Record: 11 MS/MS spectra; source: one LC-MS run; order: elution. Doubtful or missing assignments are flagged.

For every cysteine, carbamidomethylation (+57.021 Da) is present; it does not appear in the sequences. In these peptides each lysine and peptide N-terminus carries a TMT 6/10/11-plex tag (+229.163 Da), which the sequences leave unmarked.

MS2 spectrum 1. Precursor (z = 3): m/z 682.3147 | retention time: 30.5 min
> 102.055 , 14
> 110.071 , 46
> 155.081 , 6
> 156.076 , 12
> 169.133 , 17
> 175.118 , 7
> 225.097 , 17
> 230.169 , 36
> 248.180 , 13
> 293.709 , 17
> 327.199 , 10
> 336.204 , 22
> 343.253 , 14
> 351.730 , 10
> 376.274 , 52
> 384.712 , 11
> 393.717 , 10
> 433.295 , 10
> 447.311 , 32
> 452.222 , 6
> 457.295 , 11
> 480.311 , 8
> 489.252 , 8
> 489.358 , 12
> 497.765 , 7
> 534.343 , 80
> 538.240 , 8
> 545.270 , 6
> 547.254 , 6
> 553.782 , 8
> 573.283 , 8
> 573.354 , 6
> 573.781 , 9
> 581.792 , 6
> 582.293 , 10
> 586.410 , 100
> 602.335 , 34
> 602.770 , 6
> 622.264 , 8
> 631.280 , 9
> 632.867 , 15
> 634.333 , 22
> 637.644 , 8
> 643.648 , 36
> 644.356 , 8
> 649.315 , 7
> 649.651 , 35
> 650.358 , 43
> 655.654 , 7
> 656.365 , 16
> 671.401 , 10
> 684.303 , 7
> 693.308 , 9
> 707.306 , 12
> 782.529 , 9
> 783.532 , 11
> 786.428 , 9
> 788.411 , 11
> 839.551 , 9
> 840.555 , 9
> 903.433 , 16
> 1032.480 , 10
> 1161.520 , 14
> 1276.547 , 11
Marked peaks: y1 +K (376.274); y2 +A (447.311); y3 +S (534.343); y4 +H (671.401); y4++ (336.204); y5 +N(+0.98) (786.428); y5++ (393.717); b1 +L (343.253); b2 +N (457.295); y4-H2O++ (327.199); y5-H2O++ (384.712); b5-H3PO4 (788.411); b6-H3PO4 (903.433); b7-H3PO4 (1032.480); b8-H3PO4 (1161.520); b9-H3PO4 (1276.547); b10-H3PO4++ (707.306); p-H3PO4+++ (649.651); imm(E) (102.055); imm(H) (110.071); cleaved tag (230.169)
Best candidate: LNFS(+79.97)DDEEN(+0.98)HSAK
Posterior probability: 0.90
Precursor error: +1.5 ppm
Share of listed intensity explained: 44%
Protein: Protein PRRC2C (prrc2c, A0ACD6B7S9)

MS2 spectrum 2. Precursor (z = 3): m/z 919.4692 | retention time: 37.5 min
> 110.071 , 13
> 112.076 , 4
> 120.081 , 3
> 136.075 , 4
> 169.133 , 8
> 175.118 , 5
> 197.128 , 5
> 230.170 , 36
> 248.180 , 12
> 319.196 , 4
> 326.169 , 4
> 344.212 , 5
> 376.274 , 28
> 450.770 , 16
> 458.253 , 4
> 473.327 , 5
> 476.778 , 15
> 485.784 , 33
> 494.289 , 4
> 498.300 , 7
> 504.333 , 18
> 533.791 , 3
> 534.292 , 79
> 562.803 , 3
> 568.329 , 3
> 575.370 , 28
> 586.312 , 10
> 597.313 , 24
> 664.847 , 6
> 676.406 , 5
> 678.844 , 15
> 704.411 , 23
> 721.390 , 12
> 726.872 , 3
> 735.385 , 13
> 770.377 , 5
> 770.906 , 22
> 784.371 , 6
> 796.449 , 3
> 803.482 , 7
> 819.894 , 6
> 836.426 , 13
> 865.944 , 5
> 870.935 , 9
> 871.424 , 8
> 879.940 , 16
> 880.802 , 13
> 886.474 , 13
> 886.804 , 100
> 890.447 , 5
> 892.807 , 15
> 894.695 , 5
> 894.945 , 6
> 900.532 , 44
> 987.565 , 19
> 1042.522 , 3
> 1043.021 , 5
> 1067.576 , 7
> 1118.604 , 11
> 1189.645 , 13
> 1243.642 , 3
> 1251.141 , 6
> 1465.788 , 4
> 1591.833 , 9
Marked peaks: y1 +K (376.274); y2 +Q (504.333); y3 +A (575.370); y4 +E (704.411); y5 +V (803.482); y6 +P (900.532); y6++ (450.770); y7 +S (987.565); y7++ (494.289); y8 +M (1118.604); y9 +A (1189.645); y11 +YI (1465.788); b1 +N (344.212); b2 +N (458.253); b3 +Q (586.312); b5 +PL (796.449); b6++ +R (476.778); b7 +N(+0.98) (1067.576); b7++ (534.292); b8++ +G (562.803); b11++ +S(+79.97)YI (784.371); b12++ +A (819.894); y13-H3PO4 (1591.833); b9-H3PO4++ (597.313); b10-H3PO4++ (678.844); b11-H3PO4++ (735.385); b12-H3PO4++ (770.906); b13-H3PO4++ (836.426); b14-H3PO4++ (879.940); b17-H3PO4++ (1042.522); p-H3PO4+++ (886.804); internal PV-CO (169.133); internal PV (197.128); internal PVE (326.169); imm(Y) (136.075); cleaved tag (230.170); b17-H3PO4++ iso1 (1043.021)
Best candidate: NNQPLRN(+0.98)GS(+79.97)YIAMSPVEAQK
Posterior probability: 0.90
Precursor error: +3.2 ppm
Share of listed intensity explained: 75%
Protein: Lysosome membrane protein 2a (scarb2a, Q8JGR8)

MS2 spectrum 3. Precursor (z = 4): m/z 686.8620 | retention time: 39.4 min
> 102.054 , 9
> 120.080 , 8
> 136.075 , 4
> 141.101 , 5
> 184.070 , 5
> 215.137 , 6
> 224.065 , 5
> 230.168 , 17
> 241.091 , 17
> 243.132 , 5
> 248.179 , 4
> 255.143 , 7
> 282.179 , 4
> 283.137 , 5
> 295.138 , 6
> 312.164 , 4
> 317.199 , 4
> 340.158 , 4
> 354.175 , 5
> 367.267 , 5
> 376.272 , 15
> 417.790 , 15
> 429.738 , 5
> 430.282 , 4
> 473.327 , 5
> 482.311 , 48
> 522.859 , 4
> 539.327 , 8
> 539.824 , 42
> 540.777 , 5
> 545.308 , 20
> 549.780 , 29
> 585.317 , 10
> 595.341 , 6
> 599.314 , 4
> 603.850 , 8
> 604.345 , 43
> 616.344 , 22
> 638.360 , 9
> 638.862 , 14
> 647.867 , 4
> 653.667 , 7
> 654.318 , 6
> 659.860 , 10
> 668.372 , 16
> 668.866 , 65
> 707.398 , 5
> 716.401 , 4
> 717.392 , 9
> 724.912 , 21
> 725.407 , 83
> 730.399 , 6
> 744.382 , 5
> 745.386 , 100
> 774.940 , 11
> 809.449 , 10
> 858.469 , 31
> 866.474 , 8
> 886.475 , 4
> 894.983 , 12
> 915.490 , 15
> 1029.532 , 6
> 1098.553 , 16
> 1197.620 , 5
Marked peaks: y1 +K (376.272); y2++ +K (367.267); y3++ +T (417.790); y4++ +E (482.311); y5++ +N(+0.98) (539.824); y6++ +E (604.345); y7++ +E (668.866); y8++ +L (725.407); y9++ +V (774.940); b1 +S (317.199); b2 +I (430.282); b3 +D (545.308); b4 +A (616.344); b5 +E (745.386); b6 +I (858.469); b7 +G (915.490); b8 +N (1029.532); y6-H2O++ (595.341); y7-H2O++ (659.860); y8-H2O++ (716.401); y10-H3PO4++ (809.449); y11-H3PO4++ (866.474); y12-H3PO4++ (894.983); b9-H3PO4 (1098.553); b10-H3PO4 (1197.620); a5 (717.392); internal EI-CO (215.137); internal EI (243.132); imm(E) (102.054); cleaved tag (230.168)
Best candidate: SIDAEIGNS(+79.97)VLEEN(+0.98)ETKK
Posterior probability: 0.90
Precursor error: +1.9 ppm
Share of listed intensity explained: 71%
Protein: Solute carrier family 1 member 3a isoform X1 (slc1a3a, A0A8M3ARW5)

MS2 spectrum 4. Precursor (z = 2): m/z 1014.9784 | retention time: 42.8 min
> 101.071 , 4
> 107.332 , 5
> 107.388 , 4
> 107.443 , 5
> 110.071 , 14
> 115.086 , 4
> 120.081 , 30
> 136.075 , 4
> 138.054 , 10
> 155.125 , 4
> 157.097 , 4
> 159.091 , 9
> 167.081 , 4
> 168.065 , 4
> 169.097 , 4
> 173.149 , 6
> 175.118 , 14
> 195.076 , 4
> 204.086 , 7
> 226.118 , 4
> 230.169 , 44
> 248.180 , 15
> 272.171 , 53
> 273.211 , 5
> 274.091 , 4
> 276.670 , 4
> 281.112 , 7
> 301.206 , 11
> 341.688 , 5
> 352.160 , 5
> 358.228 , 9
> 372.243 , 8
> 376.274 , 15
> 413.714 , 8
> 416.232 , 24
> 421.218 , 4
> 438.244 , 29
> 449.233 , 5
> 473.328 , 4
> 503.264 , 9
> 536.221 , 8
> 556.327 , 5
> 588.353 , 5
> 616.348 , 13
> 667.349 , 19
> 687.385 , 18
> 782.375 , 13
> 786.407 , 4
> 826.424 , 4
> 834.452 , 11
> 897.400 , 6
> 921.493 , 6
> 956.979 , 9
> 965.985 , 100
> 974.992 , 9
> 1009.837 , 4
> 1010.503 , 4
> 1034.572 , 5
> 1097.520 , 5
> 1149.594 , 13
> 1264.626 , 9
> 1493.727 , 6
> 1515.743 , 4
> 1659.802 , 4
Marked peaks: y1 +R (175.118); y2 +P (272.171); y4 +PS(+79.97) (536.221); b1 +A (301.206); b2 +D (416.232); b3 +S (503.264); b4 +L (616.348); b5 +A (687.385); b6 +F (834.452); b7 +S (921.493); b8 +L (1034.572); b9 +N(+0.98) (1149.594); b10 +D (1264.626); b12 +TQ (1493.727); y4-H3PO4 (438.244); y6-H3PO4 (667.349); y7-H3PO4 (782.375); y8-H3PO4 (897.400); y10-H3PO4 (1097.520); y14-H3PO4 (1515.743); b14-H3PO4 (1659.802); a1 (273.211); a4 (588.353); p-H3PO4++ (965.985); internal QP (226.118); imm(Q) (101.071); imm(F) (120.081); cleaved tag (230.169)
Best candidate: ADSLAFSLN(+0.98)DTQPS(+79.97)PR
Posterior probability: 0.90
Precursor error: +0.9 ppm
Share of listed intensity explained: 68%
Protein: Uncharacterized protein isoform X1 (LOC100001114, A0AC58ISR3)

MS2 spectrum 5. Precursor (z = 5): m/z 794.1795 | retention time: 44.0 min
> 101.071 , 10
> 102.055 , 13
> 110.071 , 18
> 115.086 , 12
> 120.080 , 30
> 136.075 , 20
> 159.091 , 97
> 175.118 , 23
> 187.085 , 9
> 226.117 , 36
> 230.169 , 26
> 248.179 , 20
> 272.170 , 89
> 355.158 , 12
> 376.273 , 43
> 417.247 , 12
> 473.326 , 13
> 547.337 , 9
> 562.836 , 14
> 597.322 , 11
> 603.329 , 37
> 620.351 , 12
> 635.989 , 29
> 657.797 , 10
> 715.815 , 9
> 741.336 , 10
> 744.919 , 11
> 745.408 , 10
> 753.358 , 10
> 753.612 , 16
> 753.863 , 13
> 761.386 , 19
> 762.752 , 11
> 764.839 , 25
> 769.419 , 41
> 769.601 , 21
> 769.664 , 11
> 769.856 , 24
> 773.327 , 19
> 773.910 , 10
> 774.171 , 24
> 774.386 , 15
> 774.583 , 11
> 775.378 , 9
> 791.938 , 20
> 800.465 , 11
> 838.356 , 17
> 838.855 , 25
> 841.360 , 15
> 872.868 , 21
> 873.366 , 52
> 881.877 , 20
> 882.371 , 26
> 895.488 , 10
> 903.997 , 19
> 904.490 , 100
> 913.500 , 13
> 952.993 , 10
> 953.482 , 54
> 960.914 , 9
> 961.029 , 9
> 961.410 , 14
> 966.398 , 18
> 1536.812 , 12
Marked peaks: y1 +R (175.118); y2 +P (272.170); y14++ (953.482); y14+++ (635.989); b10++ (657.797); b12++ +VD (764.839); b13++ +M(+15.99) (838.356); b14++ +S (881.877); y8-H3PO4++ (562.836); y9-H3PO4++ (620.351); y12-H3PO4++ (791.938); y14-H3PO4++ (904.490); y15-H3PO4++ (961.029); b14-H2O++ (872.868); b14-NH3++ (873.366); b15-NH3++ (966.398); p-H3PO4^5 (774.583); internal PQ (226.117); internal PQE (355.158); imm(Q) (101.071); imm(E) (102.055); imm(H) (110.071); imm(W) (159.091); cleaved tag (230.169); b13++ iso1 (838.855); b14++ iso1 (882.371)
Best candidate: VEMGTSNHNDVDM(+15.99)SWIPQETLN(+0.98)QINKAS(+79.97)PR
Posterior probability: 0.55
Other contenders: another sequence or form (0.45)

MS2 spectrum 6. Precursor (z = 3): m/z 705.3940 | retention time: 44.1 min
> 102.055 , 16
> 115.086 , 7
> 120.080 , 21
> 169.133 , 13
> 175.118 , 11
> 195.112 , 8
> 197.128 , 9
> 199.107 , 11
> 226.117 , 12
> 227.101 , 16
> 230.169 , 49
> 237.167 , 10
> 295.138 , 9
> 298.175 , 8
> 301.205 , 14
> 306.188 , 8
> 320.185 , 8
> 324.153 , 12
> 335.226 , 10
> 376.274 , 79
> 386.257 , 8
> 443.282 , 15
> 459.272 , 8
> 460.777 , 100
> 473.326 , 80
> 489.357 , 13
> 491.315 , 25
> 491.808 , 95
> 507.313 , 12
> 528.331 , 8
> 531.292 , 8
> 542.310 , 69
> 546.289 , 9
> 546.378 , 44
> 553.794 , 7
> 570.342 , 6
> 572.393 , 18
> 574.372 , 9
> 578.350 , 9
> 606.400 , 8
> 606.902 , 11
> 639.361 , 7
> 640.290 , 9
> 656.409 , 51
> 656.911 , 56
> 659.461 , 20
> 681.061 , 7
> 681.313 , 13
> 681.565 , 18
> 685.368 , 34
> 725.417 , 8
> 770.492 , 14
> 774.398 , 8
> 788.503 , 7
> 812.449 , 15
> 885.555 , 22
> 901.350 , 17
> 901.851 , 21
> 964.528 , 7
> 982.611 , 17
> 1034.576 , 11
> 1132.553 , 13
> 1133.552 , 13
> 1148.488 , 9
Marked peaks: y1 +K (376.274); y2 +L (489.357); y3 +G (546.378); y4 +L (659.461); y5 +Q(+0.98) (788.503); y6 +P (885.555); y6++ (443.282); y7 +P (982.611); y7++ (491.808); b2 +TQ (459.272); b3 +T(+79.97) (640.290); b8 (1132.553); b3-H3PO4 (542.310); b4-H3PO4 (639.361); b8-H3PO4 (1034.576); internal PPQ(+0.98) (324.153); cleaved tag (230.169); b8 iso1 (1133.552)
Best candidate: TQT(+79.97)PPLGQPPQ(+0.98)LGLK
Posterior probability: 0.90
Precursor error: +0.6 ppm
Share of listed intensity explained: 39%
Protein: Eukaryotic translation initiation factor 4 gamma 2 (eif4g2b, A0A8M1N4J3)

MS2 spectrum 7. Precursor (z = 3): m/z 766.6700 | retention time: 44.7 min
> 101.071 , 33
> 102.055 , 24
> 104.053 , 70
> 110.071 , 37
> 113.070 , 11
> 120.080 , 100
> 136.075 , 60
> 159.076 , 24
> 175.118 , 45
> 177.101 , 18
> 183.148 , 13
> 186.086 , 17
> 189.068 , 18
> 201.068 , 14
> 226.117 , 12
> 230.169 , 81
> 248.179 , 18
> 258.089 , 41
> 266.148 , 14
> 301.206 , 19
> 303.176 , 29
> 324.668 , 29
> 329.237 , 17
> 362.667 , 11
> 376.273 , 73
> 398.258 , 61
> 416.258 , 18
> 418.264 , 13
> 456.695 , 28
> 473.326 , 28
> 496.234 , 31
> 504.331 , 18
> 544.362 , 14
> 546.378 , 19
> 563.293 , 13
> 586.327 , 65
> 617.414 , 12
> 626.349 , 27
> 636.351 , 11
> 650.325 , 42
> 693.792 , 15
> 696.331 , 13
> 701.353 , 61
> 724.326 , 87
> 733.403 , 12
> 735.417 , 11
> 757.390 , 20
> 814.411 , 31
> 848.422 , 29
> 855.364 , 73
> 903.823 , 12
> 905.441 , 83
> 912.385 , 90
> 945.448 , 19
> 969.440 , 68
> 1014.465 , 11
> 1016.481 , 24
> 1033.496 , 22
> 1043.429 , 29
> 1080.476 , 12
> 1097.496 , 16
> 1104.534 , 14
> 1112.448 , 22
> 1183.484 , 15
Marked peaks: y1 +R (175.118); y2 +Q (303.176); y3 +I (416.258); y4 +M(+15.99) (563.293); y5 +S (650.325); y8 +GFN(+0.98) (969.440); y9 +Q (1097.496); b1 +V (329.237); b2 +S(+79.97) (496.234); b4 +PM (724.326); b5 +M (855.364); b6 +G (912.385); b7 +M (1043.429); y5-CH4SO (586.327); y6-CH4SO (701.353); y7-CH4SO (848.422); y8-CH4SO (905.441); y9-CH4SO (1033.496); y9-NH3 (1080.476); y10-CH4SO (1104.534); b2-H3PO4 (398.258); b4-H3PO4 (626.349); b5-H3PO4 (757.390); b6-H3PO4 (814.411); b7-H3PO4 (945.448); b8-H2O (1112.448); b9-H2O (1183.484); a4 (696.331); internal SA (159.076); internal QG (186.086); internal MG (189.068); imm(Q) (101.071); imm(M) (104.053); imm(F) (120.080); cleaved tag (230.169)
Best candidate: VS(+79.97)PMMGMSAQGFN(+0.98)SM(+15.99)IQR
Posterior probability: 0.90
Precursor error: -1.5 ppm
Share of listed intensity explained: 69%
Protein: Epsin-2 isoform X1 (epn2, A0AC58J3E6)

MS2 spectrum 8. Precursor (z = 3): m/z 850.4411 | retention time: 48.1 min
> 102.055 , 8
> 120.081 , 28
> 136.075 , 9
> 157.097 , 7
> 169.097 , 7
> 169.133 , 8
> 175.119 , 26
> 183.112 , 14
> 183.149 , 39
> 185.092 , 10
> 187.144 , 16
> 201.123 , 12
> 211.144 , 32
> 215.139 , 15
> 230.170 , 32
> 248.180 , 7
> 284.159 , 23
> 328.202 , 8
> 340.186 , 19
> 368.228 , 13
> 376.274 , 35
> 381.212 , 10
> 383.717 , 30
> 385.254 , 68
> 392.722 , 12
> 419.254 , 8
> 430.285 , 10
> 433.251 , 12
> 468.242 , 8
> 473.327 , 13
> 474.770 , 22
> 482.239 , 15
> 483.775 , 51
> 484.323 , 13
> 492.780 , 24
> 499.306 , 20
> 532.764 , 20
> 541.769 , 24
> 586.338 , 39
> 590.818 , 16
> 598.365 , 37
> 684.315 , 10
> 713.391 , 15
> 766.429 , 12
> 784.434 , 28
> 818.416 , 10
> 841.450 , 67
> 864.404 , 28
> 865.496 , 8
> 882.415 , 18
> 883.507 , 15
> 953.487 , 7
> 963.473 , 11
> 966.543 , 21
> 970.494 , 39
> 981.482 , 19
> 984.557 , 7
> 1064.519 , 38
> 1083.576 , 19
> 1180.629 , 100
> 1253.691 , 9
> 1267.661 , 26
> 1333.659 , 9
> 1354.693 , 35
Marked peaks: y1 +R (175.119); y3 +PI (385.254); y4 +V (484.323); y5 +N (598.365); y6 +N(+0.98) (713.391); y7 +A (784.434); y7++ (392.722); y8 +G (841.450); y9 +E (970.494); y10 +L (1083.576); y11 +P (1180.629); y11++ (590.818); y12 +S (1267.661); y13 +S (1354.693); b2 +SL (430.285); b4 +S(+79.97)S (684.315); b6 +PT (882.415); b7 +V (981.482); y3-NH3 (368.228); b3-H3PO4 (499.306); b4-H3PO4 (586.338); b6-H2O (864.404); b7-H3PO4 (883.507); b7-H2O (963.473); b8-H3PO4 (984.557); b8-H2O (1064.519); a7 (953.487); internal SP-CO (157.097); internal TV-H2O (183.112); internal PL-CO (183.149); internal SP (185.092); internal TL-CO (187.144); internal TV (201.123); internal PL (211.144); internal TL (215.139); internal PLE (340.186); internal PLEGA (468.242); imm(E) (102.055); cleaved tag (230.170)
Best candidate: SLS(+79.97)SPTVTLSSPLEGAN(+0.98)NVPIR
Posterior probability: 0.85
Other contenders: another sequence or form (0.15)
Precursor error: +1.0 ppm
Share of listed intensity explained: 69%
Protein: E3 ubiquitin-protein ligase NEDD4-like (nedd4l, A0A8M9PD40)

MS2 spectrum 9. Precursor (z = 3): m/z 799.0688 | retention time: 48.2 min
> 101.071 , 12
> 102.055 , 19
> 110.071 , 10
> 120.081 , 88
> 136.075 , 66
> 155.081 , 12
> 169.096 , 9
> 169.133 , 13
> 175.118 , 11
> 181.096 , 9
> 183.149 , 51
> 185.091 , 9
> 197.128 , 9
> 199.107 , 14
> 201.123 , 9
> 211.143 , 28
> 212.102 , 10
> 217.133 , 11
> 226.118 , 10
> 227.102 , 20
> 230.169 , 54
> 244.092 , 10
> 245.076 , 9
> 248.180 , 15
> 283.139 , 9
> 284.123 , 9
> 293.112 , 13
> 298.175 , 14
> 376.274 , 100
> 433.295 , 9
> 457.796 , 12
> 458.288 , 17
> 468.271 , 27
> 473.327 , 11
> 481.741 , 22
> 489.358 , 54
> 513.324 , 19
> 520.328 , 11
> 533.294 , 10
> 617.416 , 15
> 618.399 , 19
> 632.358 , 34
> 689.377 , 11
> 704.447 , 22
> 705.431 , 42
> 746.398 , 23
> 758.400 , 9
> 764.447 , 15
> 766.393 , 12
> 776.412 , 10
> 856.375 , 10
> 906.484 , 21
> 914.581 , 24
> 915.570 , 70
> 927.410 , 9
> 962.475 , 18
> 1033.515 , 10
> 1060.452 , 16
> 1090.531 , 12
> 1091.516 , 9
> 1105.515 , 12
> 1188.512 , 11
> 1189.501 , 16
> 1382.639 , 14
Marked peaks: y1 +K (376.274); y2 +I (489.358); y3 +Q(+0.98) (618.399); y4 +S (705.431); y6 +PL (915.570); y6++ (458.288); b8 (1060.452); b9 +Q (1188.512); b3-H3PO4 (533.294); b4-H3PO4 (632.358); b5-H3PO4 (689.377); b6-H3PO4 (776.412); b6-H2O (856.375); b7-H2O (927.410); b8-H3PO4 (962.475); b9-H3PO4 (1090.531); b11-H3PO4 (1382.639); internal PL-CO (183.149); internal EP-CO (199.107); internal LS (201.123); internal PL (211.143); internal EP (227.102); internal DQ (244.092); internal YE (293.112); internal PLS (298.175); imm(Q) (101.071); imm(E) (102.055); imm(F) (120.081); imm(Y) (136.075); cleaved tag (230.169)
Best candidate: SFS(+79.97)VGSADQYEPLSQ(+0.98)IK
Posterior probability: 0.60
Other contenders: SFS(+79.97)VGSADQYEPLSQIK isolated at M+1 (0.20); S(+79.97)FSVGSADQYEPLSQIK isolated at M+1 (0.05)
Protein: Wu:fc93h12 (wu:fc93h12, A0A2R8RIL8)

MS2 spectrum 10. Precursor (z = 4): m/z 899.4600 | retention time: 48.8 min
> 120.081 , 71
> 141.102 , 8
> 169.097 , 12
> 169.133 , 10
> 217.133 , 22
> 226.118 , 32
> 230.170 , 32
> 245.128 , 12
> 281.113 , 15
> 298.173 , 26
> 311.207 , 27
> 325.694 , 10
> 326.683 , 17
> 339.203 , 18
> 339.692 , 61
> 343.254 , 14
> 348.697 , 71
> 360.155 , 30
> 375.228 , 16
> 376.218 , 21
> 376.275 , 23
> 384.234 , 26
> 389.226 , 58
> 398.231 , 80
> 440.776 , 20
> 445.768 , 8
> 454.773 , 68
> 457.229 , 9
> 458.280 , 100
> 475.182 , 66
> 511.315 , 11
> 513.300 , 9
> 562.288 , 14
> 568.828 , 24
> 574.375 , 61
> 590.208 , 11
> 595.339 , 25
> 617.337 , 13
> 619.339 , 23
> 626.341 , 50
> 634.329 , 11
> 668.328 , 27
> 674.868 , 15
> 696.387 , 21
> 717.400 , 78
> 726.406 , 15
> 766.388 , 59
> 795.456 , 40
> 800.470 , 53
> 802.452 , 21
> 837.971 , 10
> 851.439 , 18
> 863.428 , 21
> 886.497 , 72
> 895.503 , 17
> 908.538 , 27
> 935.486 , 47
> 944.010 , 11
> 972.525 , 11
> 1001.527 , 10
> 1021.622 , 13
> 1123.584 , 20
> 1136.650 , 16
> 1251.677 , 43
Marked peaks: y1 +K (376.275); y3 +PT (574.375); y5 +PE (800.470); y7++ +RS(+79.97) (562.288); y9++ +PD (668.328); y11++ +PV (766.388); y13++ +GL (851.439); y15++ +PA (935.486); b1 +I (343.254); b2 +N(+0.98) (458.280); b3 +H (595.339); b3++ (298.173); b4 +T (696.387); b4++ (348.697); b5 +V (795.456); b5++ (398.231); b6 +I (908.538); b6++ (454.773); b7 +L (1021.622); b7++ (511.315); b8 +D (1136.650); b8++ (568.828); b9 +D (1251.677); b9++ (626.341); b10++ +P (674.868); b13++ +FDD (863.428); y7-H3PO4++ (513.300); y9-H3PO4++ (619.339); y11-H3PO4++ (717.400); y13-H3PO4++ (802.452); y14-H3PO4++ (837.971); y15-H3PO4++ (886.497); y16-H3PO4++ (944.010); y17-H3PO4++ (1001.527); b4-H2O++ (339.692); b5-H2O++ (389.226); b6-H2O++ (445.768); b9-H2O++ (617.337); internal PA-CO (141.102); internal PA (169.097); internal PF-CO (217.133); internal PAG (226.118); internal PF (245.128); internal PAGL (339.203); internal DPF (360.155); internal ILDD (457.229); internal DDPF (475.182); imm(F) (120.081); cleaved tag (230.170)
Best candidate: IN(+0.98)HTVILDDPFDDPAGLPVPDRS(+79.97)PEPTK
Posterior probability: 0.90
Precursor error: +1.3 ppm
Share of listed intensity explained: 87%
Protein: Peptidyl-prolyl cis-trans isomerase (ppil4, A5PM92)

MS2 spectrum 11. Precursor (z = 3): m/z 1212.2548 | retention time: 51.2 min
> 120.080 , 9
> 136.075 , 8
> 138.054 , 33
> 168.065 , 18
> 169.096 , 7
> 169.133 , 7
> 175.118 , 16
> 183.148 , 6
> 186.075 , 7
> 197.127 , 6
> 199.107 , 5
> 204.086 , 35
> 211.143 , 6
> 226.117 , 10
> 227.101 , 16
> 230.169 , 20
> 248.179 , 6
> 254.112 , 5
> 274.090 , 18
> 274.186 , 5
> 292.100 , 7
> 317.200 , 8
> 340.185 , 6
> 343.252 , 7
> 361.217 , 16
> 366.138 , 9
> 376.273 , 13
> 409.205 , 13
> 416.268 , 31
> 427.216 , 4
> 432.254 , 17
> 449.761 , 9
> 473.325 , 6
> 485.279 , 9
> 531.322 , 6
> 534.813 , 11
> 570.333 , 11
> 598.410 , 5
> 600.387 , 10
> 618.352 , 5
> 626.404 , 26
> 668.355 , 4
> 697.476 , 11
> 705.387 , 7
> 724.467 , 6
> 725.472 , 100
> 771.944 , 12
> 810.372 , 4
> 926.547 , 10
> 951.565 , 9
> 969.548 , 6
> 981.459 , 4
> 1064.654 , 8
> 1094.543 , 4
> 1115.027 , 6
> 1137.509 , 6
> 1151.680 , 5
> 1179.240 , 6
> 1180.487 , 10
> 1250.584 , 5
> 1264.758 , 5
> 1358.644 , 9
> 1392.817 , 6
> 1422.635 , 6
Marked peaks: y1 +R (175.118); y2 +V (274.186); y3 +S (361.217); y4 +A (432.254); y5 +V (531.322); y6 +S (618.352); y7 +S (705.387); y9 +EM(+15.99) (981.459); b1 +S (317.200); b2 +V (416.268); b4 +PL (626.404); b5 +V (725.472); b7 +PE (951.565); b8 +L (1064.654); b9 +S (1151.680); b10 +L (1264.758); b11 +Q (1392.817); y11-H3PO4 (1137.509); y14-H3PO4 (1422.635); a4 (598.410); a5 (697.476); internal VP-CO (169.133); internal PL-CO (183.148); internal VP (197.127); internal PE-CO (199.107); internal PL (211.143); internal PE (227.101); internal PEL (340.185); internal PELS (427.216); internal PELSLQ (668.355); imm(Y) (136.075); cleaved tag (230.169)
Best candidate: SVPLVPELSLQNSQASYAGDLSS(+79.97)EM(+15.99)SSVASVR isolated at M+1
Posterior probability: 0.50
Other contenders: SVPLVPELSLQNSQASYAGDLS(+79.97)SEM(+15.99)SSVASVR isolated at M+1 (0.35); SVPLVPELSLQN(+0.98)SQASYAGDLS(+79.97)SEM(+15.99)SSVASVR (0.05)

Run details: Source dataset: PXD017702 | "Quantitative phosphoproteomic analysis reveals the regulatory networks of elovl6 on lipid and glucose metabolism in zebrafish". Source organism: Danio rerio. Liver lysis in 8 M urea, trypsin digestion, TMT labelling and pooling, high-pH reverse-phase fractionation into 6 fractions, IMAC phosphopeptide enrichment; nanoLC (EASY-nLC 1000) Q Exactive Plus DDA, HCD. The sample: material: liver; extract: IMAC phosphopeptide enrichment; tmt mix: wild type and elovl6 knockout livers. The peptides result from digestion with trypsin. The measurements used Q Exactive Plus as the mass spectrometer and HCD for fragmentation.